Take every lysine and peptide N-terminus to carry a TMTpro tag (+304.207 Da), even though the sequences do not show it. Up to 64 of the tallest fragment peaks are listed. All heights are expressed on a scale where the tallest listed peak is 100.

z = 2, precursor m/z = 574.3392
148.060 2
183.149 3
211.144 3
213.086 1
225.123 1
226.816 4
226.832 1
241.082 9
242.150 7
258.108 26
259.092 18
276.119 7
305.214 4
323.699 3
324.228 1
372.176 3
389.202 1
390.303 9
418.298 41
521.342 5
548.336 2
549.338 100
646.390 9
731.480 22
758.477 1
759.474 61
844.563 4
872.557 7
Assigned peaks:
y1	148.060
y2	276.119
y3	389.202
b1	418.298
b2	549.338
b3	646.390
b4	759.474
b5	872.557
y2-H2O	258.108
y2-NH3	259.092
y3-NH3	372.176
a1	390.303
a2	521.342
a4	731.480
a5	844.563
int PL-CO	183.149
int PL	211.144
int LQ	242.150
int PLL	324.228
intact tag	305.214
Leading candidate: LMPLLQE
Chance of being right: 99%
Modified residues: only the fixed ones
Formula: C46[13C]7H91N9[15N]2O14S
Theoretical neutral mass: 1146.6643 Da
Precursor mass error: -0.4 ppm
Intensity explained: 94%
Taxon: Bdellovibrio bacteriovorus
Neutral mass: 1146.664 Da
Order taken from the database: none

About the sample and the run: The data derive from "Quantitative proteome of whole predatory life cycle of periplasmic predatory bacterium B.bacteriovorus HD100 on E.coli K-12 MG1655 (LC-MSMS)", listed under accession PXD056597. Taxon: Bdellovibrio bacteriovorus HD100. Digestion was done with trypsin. MS instrument: Orbitrap Fusion Lumos.